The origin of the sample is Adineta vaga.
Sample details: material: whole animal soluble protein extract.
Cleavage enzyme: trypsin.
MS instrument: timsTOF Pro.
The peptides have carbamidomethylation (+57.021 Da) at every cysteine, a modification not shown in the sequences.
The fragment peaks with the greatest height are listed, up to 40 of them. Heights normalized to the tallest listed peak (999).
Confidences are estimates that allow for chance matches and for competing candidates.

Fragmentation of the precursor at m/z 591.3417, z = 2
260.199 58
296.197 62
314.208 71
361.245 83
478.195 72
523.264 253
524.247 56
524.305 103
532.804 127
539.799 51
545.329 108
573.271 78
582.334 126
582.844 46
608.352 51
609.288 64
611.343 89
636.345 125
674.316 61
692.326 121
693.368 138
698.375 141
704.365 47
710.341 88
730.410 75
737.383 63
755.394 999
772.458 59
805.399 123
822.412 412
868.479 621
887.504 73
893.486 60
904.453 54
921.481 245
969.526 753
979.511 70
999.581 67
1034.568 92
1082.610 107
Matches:
1) VLTLGSSYTIK [0.99]
PTMs: none | Chemical formula: C54H92N12O17 | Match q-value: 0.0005 | Precursor neutral mass: 1180.669 Da
Assignments:
y2	260.20
y3	361.25
y4	524.31
y5	611.34
y6	698.38
y7	755.39
y8	868.48
y9	969.53
y10	1082.61
b3	314.21
y7-H2O	737.38
y10-H2O++	532.80
b3-H2O	296.20
parent-H2O++	582.33